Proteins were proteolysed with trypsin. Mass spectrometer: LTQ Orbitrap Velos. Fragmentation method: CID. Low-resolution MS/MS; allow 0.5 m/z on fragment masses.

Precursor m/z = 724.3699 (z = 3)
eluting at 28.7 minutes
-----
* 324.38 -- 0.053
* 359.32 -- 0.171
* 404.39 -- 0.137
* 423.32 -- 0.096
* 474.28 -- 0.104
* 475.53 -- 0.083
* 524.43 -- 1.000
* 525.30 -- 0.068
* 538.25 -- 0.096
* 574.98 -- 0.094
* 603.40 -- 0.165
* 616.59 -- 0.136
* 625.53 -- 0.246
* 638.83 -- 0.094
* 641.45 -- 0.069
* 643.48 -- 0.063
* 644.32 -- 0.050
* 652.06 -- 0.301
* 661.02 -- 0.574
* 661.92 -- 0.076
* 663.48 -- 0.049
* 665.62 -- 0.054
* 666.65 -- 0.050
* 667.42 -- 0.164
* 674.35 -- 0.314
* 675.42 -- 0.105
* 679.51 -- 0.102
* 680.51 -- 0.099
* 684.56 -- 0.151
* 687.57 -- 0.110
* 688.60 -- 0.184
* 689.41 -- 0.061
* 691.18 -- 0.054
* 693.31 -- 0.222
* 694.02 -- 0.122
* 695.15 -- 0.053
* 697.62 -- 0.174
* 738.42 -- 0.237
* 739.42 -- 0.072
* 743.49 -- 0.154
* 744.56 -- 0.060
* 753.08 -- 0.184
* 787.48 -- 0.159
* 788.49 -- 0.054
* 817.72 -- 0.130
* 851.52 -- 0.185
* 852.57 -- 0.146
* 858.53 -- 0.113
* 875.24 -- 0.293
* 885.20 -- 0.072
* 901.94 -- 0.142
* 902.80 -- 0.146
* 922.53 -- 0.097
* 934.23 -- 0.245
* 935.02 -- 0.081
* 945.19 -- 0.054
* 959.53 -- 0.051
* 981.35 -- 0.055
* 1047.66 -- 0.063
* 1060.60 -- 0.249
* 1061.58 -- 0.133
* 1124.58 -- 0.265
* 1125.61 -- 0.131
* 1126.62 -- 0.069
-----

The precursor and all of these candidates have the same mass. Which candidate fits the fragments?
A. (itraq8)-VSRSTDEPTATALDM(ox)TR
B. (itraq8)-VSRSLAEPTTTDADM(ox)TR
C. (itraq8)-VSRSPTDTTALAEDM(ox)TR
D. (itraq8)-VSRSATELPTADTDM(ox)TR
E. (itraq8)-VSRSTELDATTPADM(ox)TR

Option C, (itraq8)-VSRSPTDTTALAEDM(ox)TR. Matched b and y ions stand at 7 for A, 10 for B, 17 for C, 9 for D and 6 for E.

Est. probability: 0.99
Peak identities: 324.38: b3++ | 404.39: b1 | 423.32: y3 | 524.43: b7++ | 538.25: y4 | 574.98: b8++ | 616.59: b9-H2O++ | 625.53: b9++ | 652.06: b10-H2O++ | 661.02: b10++ | 667.42: y5 | 738.42: y6 | 739.42: y6 iso1 | 753.08: b12++ | 817.72: b13++ | 851.52: y7 | 875.24: b14++ | 922.53: y8 | 1047.66: b7 | 1124.58: y10 | 1125.61: y10 iso1